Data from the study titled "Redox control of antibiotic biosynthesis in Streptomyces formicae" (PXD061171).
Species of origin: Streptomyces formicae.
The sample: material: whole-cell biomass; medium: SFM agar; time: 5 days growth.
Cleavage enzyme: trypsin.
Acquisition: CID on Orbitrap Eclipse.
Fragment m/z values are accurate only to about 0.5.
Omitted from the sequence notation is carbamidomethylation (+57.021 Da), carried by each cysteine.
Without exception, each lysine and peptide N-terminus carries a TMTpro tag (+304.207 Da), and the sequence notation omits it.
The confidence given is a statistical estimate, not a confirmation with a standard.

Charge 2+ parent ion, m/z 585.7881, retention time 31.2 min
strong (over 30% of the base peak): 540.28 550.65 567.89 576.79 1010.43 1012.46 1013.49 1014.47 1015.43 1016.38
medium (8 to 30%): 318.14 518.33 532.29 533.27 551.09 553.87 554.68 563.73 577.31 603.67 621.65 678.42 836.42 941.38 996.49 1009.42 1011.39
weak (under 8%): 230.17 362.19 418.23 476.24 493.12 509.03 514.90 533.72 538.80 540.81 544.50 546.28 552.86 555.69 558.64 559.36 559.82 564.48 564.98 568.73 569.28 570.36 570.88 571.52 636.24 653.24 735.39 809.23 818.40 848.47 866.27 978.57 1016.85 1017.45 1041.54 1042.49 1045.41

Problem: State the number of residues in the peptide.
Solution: Length: 8 residues.

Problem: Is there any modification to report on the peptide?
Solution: None to report.

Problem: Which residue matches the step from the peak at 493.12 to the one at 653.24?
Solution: Spacing 160.12 -> cysteine (C) with carbamidomethylation, residue mass 160.03.

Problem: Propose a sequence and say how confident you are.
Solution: GGVCGTCR [99%]

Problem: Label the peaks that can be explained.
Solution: y4 (493.12) | y5 (653.24) | y7 (809.23) | b1 (362.19) | b3 (518.33) | b4 (678.42) | b6 (836.42) | b7 (996.49) | y3-18 (418.23) | y4-17 (476.24) | y5-17 (636.24) | b6-18 (818.40) | b7-18 (978.57) | y2-17 or y5-18(2+) (318.14) | precursor-18(2+) (576.79)

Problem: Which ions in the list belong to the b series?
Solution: b1, b3, b4, b6 and b7.